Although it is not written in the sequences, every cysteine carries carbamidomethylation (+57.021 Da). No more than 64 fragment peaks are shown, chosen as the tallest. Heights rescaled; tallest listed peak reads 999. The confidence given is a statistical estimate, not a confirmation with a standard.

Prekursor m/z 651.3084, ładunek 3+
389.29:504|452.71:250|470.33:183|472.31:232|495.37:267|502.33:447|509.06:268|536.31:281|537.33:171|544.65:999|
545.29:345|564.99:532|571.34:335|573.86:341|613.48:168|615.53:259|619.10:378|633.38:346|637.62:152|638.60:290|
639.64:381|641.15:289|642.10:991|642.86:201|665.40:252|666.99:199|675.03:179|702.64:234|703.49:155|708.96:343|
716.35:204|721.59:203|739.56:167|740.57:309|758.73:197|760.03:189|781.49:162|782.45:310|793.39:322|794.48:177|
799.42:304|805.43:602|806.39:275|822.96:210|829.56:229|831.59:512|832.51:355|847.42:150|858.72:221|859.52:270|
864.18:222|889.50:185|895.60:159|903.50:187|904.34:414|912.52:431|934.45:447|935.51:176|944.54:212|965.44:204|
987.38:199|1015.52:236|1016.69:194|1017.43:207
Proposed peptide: RAEEWDSITAQEFVDR
Probability: 99%
Monoisotopic mass: 1950.9072 Da; Share of listed intensity explained: 22%; Backbone bonds with an ion: 7 of 15; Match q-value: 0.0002; Observed mass: 1950.903 Da
Fragment annotation: y3 = 389.29, y4 = 536.31, y5 = 665.40, y6 = 793.39, y8 = 965.44, y11^2 = 641.15, b8 = 987.38, b9^2 = 544.65, b12^2 = 708.96, b13^2 = 782.45, y7-NH3 = 847.42, b15^2 or y15-H2O^2 = 889.50, y6 13C = 794.48

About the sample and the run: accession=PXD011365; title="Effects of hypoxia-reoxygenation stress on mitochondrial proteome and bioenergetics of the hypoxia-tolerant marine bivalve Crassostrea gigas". The sample material stems from Magallana gigas. Sample conditions: material: gill mitochondria; extract: phosphoprotein-enriched mitochondrial proteins. Digestion was done with trypsin. Fragments were measured at unit resolution, so match them within 0.5 m/z.